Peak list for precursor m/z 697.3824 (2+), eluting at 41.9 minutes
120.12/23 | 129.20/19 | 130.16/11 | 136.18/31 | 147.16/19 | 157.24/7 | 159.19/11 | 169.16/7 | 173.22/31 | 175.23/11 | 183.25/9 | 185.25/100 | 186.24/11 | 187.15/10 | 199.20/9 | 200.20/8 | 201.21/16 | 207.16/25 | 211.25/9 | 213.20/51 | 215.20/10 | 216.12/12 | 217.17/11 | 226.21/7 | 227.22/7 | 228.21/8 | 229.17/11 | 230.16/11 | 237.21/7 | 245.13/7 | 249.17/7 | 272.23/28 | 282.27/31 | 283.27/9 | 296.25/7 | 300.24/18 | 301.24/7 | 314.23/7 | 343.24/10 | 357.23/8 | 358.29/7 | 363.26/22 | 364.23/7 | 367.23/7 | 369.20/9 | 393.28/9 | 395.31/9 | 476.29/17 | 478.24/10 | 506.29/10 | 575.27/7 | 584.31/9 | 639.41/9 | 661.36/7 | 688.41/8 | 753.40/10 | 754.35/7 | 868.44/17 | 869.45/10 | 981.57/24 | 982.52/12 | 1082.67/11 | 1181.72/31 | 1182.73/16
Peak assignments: 147.16 (y1 +K), 363.26 (y3 +SE), 476.29 (y4 +L), 639.41 (y5 +Y), 753.40 (y6 +N), 868.44 (y7 +D), 981.57 (y8 +L), 1181.72 (y10 +SI), 213.20 (b2 +IV), 300.24 (b3 +S), 129.20 (y1-H2O), 282.27 (b3-H2O), 395.31 (b4-H2O), 185.25 (a2), 272.23 (a3), 688.41 (precursor-H2O++), 136.18 (imm(Y)), 364.23 (y3 isotope), 869.45 (y7 isotope), 982.52 (y8 isotope), 1182.73 (y10 isotope)
Top candidate: IVSILDNYLSEK
How sure: 99%
PTMs: none | Explained intensity: 53% | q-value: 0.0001 | From protein: Importin-4 (LOC412817, A0A7M7R607) | Protein positions: 522-533 | Taxon: Apis mellifera | Order not fixed by the main ion series: I1-V2, S10-E11

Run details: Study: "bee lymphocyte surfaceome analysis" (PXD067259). Material from Apis mellifera was analysed. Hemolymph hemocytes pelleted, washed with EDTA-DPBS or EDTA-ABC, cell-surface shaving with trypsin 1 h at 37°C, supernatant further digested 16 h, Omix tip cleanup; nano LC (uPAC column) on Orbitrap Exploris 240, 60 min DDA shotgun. Conditions of this sample: material: hemocytes; extract: cell-surface tryptic shaving peptides. Digested with trypsin. MS2 spectra: HCD, acquired on Orbitrap Exploris 240. The fragment scans are low resolution (about ±0.5 m/z).